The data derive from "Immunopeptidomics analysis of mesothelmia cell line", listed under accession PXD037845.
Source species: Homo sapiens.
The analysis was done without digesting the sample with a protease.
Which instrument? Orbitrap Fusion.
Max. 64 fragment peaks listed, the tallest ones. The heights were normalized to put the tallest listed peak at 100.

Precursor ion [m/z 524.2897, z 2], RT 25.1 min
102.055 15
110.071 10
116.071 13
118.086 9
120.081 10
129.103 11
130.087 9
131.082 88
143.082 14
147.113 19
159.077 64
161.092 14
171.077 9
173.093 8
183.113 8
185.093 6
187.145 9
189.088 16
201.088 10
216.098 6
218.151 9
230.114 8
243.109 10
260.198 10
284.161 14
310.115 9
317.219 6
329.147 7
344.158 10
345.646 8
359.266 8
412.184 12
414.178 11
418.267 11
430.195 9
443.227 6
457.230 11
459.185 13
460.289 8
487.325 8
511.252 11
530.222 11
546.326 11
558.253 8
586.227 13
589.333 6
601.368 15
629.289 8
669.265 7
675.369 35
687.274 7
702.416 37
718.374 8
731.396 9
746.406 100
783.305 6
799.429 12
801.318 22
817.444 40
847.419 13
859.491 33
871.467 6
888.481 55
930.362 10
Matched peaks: y1 at 147.113; y2 at 218.151; y3 at 317.219; y4 at 418.267; y5 at 546.326; y6 at 675.369; y7 at 746.406; y8 at 859.491; b2 at 189.088; y1-H2O at 129.103; y1-NH3 at 130.087; b2-H2O at 171.077; b3-H2O at 284.161; a2 at 161.092; AEQ internal at 329.147; AEQT internal at 430.195; imm E at 102.055
Peptide call: STIAEQTVAK
Confidence in the match: 99%
Elemental formula: C44H78N12O17; Theoretical neutral mass: 1046.5608 Da; Precursor error: +3.9 ppm; Bonds covered: 8 of 9; Source protein: Serine/threonine-protein kinase SIK2 (SIK2, Q9H0K1); Residues: 358-367; Order not shown by the fragments: S1-T2
Further peaks fit a co-eluting peptide: SAADTNQVLK, charge 2, m/z 523.78; its peaks: b2 at 159.077; b3 at 230.114; y2 at 260.198; y3 at 359.266; y4 at 487.325; y5 at 601.368; y6 at 702.416; y7 at 817.444; y8 at 888.481